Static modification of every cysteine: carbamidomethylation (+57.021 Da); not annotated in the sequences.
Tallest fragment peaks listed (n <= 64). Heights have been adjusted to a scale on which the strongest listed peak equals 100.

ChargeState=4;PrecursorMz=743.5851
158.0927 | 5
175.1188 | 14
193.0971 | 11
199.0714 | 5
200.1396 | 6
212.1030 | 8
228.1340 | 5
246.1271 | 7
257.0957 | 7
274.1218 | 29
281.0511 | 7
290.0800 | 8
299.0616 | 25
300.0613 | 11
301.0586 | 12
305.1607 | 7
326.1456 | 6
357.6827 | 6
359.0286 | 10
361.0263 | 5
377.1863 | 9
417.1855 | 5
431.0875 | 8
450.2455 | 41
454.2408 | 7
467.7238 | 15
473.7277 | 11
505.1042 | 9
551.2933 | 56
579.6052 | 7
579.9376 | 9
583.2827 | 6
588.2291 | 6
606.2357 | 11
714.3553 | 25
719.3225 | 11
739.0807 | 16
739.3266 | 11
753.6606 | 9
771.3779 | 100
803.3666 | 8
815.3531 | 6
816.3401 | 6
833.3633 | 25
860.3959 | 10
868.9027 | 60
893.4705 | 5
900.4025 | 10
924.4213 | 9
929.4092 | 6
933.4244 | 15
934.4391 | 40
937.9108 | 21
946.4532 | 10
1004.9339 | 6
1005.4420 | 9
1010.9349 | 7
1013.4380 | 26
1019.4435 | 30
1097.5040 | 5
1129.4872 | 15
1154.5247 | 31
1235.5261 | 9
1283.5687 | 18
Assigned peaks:
175.1188 → y1+ +R
450.2455 → y4+ +GAF
551.2933 → y5+ +T
714.3553 → y6+ +Y
357.6827 → y6++
771.3779 → y7+ +G
934.4391 → y8+ +Y
467.7238 → y8++
1097.5040 → y9+ +Y
1154.5247 → y10+ +G
1283.5687 → y11+ +E
868.9027 → y15++
579.6052 → y15+++
933.4244 → y16++ +E
1013.4380 → y17++ +C
274.1218 → b2+ +LC
606.2357 → b6+
719.3225 → b7+ +L
833.3633 → b8+ +N
946.4532 → b9+ +L
1235.5261 → b11+ +CE
937.9108 → b17++
1019.4435 → b18++ +Y
1129.4872 → b20++ +YG
158.0927 → y1-NH3+
305.1607 → y2-NH3+
377.1863 → y7-H2O++
860.3959 → y15-NH3++
924.4213 → y16-H2O++
1004.9339 → y17-NH3++
588.2291 → b6-H2O+
815.3531 → b8-H2O+
816.3401 → b8-NH3+
900.4025 → b16-H2O++
1010.9349 → b18-NH3++
246.1271 → a2+
739.0807 → p-H2O++++
739.3266 → p-NH3++++
200.1396 → int LN-CO
212.1030 → int PN
228.1340 → int LN
290.0800 → int CE
326.1456 → int PNN
454.2408 → int PNNK
583.2827 → int PNNKE
579.9376 → y15+++ isotope
1005.4420 → y17-NH3++ isotope
Potential peptides:
* LCMGSGLNLCEPNNKEGYYGYTGAFR (confidence 99%)
Modified residues: only the fixed ones | Mass error: +0.5 ppm | Share of listed intensity explained: 84% | Bonds covered: 16 of 25 | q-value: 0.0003 | Measured neutral mass: 2970.311 Da | Order taken from the database: L1-C2, M3-G6, P12-K15, G23-F25

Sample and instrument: The digesting enzyme was trypsin. Fragmented by HCD.